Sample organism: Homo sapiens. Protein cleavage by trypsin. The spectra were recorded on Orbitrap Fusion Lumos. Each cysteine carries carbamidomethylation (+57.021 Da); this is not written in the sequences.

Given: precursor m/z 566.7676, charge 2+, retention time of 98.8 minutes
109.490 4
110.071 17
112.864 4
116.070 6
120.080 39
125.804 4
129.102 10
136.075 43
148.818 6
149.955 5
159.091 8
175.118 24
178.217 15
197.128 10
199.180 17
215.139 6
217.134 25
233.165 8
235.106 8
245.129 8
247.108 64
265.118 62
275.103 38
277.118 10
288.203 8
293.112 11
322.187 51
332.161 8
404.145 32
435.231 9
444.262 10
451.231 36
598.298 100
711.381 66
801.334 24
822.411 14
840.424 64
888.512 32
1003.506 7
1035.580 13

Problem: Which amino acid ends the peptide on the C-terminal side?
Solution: Arginine, R.

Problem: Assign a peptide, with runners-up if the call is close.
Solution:
1. EYELFEFR | 0.99

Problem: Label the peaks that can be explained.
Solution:
Imm-F 120.08
Imm-Y 136.08
y1 175.12
a2 265.12
b2-H2O 275.10
int. FE 277.12
b2 293.11
y2 322.19
b3-H2O 404.15
y3 451.23
y4 598.30
y5 711.38
y6-H2O 822.41
y6 840.42